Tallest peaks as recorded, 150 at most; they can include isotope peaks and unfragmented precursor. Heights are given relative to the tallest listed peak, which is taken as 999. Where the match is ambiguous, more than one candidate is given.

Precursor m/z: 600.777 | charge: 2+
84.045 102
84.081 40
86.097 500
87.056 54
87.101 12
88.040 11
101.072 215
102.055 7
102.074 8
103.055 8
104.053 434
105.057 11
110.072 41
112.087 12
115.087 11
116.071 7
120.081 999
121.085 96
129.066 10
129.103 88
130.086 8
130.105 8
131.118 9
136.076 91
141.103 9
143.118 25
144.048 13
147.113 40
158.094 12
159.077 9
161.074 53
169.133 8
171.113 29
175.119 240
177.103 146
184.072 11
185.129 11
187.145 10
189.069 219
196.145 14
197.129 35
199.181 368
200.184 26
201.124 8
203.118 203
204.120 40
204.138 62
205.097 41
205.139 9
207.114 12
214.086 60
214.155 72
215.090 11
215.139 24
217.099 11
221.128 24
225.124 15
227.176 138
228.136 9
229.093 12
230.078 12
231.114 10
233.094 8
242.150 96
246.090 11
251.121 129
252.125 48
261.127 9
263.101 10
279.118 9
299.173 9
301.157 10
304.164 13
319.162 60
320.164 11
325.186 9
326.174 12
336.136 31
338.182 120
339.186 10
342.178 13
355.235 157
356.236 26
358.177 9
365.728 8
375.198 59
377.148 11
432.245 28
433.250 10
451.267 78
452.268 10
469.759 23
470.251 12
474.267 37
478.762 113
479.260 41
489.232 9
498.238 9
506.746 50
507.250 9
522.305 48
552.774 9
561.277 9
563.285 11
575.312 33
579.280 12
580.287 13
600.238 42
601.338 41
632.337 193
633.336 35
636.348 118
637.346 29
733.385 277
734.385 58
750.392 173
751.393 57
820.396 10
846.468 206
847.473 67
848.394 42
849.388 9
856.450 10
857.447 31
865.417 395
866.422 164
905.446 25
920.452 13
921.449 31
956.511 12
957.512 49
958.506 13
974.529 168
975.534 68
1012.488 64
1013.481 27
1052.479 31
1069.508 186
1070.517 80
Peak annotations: [(175.12, "y1+"), (338.18, "y2+"), (451.27, "y3+"), (522.31, "y4+"), (636.35, "y5+"), (750.39, "y6+"), (865.42, "y7+"), (1012.49, "y8+"), (506.75, "y8++"), (1069.51, "y9+"), (189.07, "b2+"), (336.14, "b3+"), (158.09, "y1-NH3+"), (848.39, "y7-NH3+"), (498.24, "y8-NH3++"), (1052.48, "y9-NH3+"), (161.07, "a2+"), (177.10, "internal GF-CO"), (185.13, "internal AL"), (205.10, "internal GF"), (229.09, "internal NN"), (230.08, "internal DN"), (263.10, "internal FD"), (299.17, "internal NAL"), (377.15, "internal FDN"), (86.10, "imm. L/I"), (87.06, "imm. N"), (88.04, "imm. D"), (104.05, "imm. M"), (112.09, "imm. R-NH3"), (120.08, "imm. F"), (136.08, "imm. Y"), (87.10, "imm. L/I M+1"), (105.06, "imm. M M+1"), (121.09, "imm. F M+1"), (339.19, "y2+ M+1"), (452.27, "y3+ M+1"), (507.25, "y8++ M+1"), (637.35, "y5+ M+1"), (751.39, "y6+ M+1"), (866.42, "y7+ M+1"), (1070.52, "y9+ M+1")]
Proposed sequence: MGFDNNALYR
Reliability: 99%
Runners-up: nothing close
Theoretical neutral mass: 1199.5393 Da
Backbone bonds with an ion: 9 of 9
Source protein: Succinate--CoA ligase [ADP-forming] subunit beta (sucC, A1AZH7)
Residues: 226-235
Species: Paracoccus denitrificans
Precursor neutral mass: 1199.539 Da
Order taken from the database: none
Likely co-fragmented peptide: LIQLTGTVAER, charge 2, m/z 600.85; its peaks: b2+ 227.18, y2+ 304.16, b3+ 355.24, y3+ 375.20, y4+ 474.27, y5+ 575.31, y6+ 632.34, y7+ 733.39, y8+ 846.47, y9+ 974.53

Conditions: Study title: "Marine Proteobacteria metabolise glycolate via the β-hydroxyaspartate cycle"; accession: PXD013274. Sampled organism(s): Paracoccus denitrificans PD1222. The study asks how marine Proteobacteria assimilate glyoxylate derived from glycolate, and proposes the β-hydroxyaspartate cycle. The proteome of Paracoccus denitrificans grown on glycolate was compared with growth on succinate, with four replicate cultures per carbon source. Experimental condition: strain: PD1222; material: cells; time: mid-exponential phase; extract: SDS lysate, tryptic peptides (SP3). Cleavage enzyme: trypsin. MS/MS acquired on Q Exactive.